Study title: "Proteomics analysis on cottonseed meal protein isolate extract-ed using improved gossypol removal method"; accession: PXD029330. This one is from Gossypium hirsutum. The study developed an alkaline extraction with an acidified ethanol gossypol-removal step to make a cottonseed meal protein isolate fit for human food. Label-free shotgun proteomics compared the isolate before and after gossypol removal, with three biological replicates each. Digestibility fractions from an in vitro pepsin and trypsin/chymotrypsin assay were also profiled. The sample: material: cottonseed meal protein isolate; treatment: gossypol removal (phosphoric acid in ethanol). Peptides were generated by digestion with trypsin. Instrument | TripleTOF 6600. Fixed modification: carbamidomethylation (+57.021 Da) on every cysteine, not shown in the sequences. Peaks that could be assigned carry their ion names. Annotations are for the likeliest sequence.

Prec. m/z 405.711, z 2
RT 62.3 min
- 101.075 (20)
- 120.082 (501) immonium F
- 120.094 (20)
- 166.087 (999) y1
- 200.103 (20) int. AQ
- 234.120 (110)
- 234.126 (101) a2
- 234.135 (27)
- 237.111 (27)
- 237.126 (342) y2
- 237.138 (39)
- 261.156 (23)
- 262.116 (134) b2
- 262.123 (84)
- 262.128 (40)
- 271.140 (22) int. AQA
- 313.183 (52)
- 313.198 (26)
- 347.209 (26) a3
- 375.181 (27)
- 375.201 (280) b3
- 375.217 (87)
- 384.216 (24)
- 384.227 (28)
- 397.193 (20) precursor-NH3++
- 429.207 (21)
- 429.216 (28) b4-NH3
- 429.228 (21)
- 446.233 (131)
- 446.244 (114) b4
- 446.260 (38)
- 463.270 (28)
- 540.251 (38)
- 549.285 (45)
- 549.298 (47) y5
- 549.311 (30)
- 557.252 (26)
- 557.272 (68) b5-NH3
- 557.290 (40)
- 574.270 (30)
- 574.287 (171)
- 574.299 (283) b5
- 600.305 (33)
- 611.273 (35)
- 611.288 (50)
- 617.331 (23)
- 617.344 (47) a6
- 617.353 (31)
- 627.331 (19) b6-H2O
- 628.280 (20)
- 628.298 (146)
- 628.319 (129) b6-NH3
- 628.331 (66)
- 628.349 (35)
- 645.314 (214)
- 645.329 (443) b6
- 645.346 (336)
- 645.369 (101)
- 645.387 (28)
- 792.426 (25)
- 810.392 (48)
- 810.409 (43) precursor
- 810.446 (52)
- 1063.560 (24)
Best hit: NFLAQAF
Confidence in the match: very likely, 85%
Not ruled out: anything else, long shot, 15%
Mods: none
Formula: C39H55N9O10
Calculated monoisotopic mass: 809.4072 Da
Share of listed intensity explained: 59%
Bonds covered: 5 of 6
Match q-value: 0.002
Peptide ends: one end was not made by the enzyme
Residues whose order the peaks leave open: N1-F2